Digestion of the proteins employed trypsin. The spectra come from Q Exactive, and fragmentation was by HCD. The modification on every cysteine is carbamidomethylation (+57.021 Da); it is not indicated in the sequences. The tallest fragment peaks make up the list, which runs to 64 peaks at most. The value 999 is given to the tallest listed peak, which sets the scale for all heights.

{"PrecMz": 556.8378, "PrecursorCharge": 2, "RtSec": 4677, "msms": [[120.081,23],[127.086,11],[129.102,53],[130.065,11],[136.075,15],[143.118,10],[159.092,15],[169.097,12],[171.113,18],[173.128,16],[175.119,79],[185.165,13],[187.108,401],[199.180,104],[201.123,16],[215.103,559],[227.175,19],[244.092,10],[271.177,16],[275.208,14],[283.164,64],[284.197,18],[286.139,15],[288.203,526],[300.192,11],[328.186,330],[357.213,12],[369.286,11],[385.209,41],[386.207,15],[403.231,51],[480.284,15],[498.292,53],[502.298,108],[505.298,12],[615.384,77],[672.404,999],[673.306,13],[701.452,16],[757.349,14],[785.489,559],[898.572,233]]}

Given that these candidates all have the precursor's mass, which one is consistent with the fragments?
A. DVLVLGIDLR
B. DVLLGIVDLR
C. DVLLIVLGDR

Candidate B: DVLLGIVDLR. Count the b and y ions that match: 7 for A, 11 for B and 6 for C.

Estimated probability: 0.99
Peak labels: 175.119 y1, 288.203 y2, 403.231 y3, 502.298 y4, 615.384 y5, 672.404 y6, 785.489 y7, 898.572 y8, 215.103 b2, 328.186 b3, 498.292 b5, 271.177 y2-NH3, 386.207 y3-NH3, 480.284 b5-H2O, 187.108 a2, 300.192 a3, 143.118 int. LG-CO, 171.113 int. LG, 199.180 int. LL-CO, 227.175 int. LL, 284.197 int. LLG, 385.209 int. GIVD